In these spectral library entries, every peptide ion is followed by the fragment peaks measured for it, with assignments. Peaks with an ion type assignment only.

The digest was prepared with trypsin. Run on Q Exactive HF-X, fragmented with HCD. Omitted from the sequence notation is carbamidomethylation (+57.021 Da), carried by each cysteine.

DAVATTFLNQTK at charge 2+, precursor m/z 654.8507
120.08 186 immonium F
129.10 300 y1-H2O
159.08 341 a2
187.07 999 b2
286.14 829 b3
357.18 193 b4
490.27 316 y4
603.35 266 y5
750.43 331 y6
851.47 360 y7
952.52 477 y8
1023.56 678 y9
Chance of being right: 99%

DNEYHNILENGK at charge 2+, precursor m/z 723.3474
102.06 188 immonium E
110.07 271 immonium H
129.10 999 y1-H2O
130.09 334 y1-NH3
147.11 825 y1
204.14 405 y2
230.08 378 b2
318.18 688 y3
359.12 427 b3
447.22 178 y4
544.28 179 y9 2+
560.31 188 y5
659.25 153 b5
773.30 218 b6
787.44 298 y7
886.38 276 b7
999.47 154 b8
Chance of being right: 99%

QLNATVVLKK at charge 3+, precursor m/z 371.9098
101.07 75 a1
129.10 999 y1-H2O
130.09 161 y1-NH3
147.11 305 y1
158.09 136 NA-CO internal
186.09 79 NA internal
214.16 85 a2
225.13 106 b2-NH3
242.19 241 LK internal
244.19 104 y4 2+
275.21 305 y2
293.72 77 y5 2+
338.19 108 b3-H2O
339.17 210 b3-NH3
388.30 376 y3
409.22 179 b4-H2O
428.28 104 y8-NH3 2+
487.37 553 y4
510.27 151 b5-H2O
586.44 295 y5
687.49 157 y6
Chance of being right: 99%